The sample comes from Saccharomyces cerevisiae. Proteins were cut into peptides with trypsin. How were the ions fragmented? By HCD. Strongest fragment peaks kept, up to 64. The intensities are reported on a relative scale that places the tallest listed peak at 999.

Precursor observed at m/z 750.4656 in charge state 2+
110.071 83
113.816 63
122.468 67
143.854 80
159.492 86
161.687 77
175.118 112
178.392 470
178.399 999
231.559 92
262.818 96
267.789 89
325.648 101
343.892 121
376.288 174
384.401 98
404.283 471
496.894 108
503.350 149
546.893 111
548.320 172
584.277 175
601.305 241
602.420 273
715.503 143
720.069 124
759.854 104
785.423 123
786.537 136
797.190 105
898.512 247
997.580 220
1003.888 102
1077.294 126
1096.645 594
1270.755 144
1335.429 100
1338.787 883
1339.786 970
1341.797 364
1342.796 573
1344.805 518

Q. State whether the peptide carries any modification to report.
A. Yes, it carries a TMTpro tag on the N-terminus.

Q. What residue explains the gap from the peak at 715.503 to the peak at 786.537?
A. The spacing comes out at 71.034. That corresponds to alanine (A), residue mass 71.037.

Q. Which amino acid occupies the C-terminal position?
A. R (arginine).

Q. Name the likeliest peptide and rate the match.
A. [TMTpro]-VVVLALPGANSR
Posterior probability: 0.99

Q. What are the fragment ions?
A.
| m/z | ion |
|---|---|
| 175.118 | y1 |
| 376.288 | a1 |
| 404.283 | b1 |
| 503.350 | b2 |
| 584.277 | y6-NH3 |
| 601.305 | y6 |
| 602.420 | b3 |
| 715.503 | b4 |
| 785.423 | y8 |
| 786.537 | b5 |
| 898.512 | y9 |
| 997.580 | y10 |
| 1096.645 | y11 |

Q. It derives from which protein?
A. Heat shock protein 42 (HSP42, Q12329), residues 256 to 267.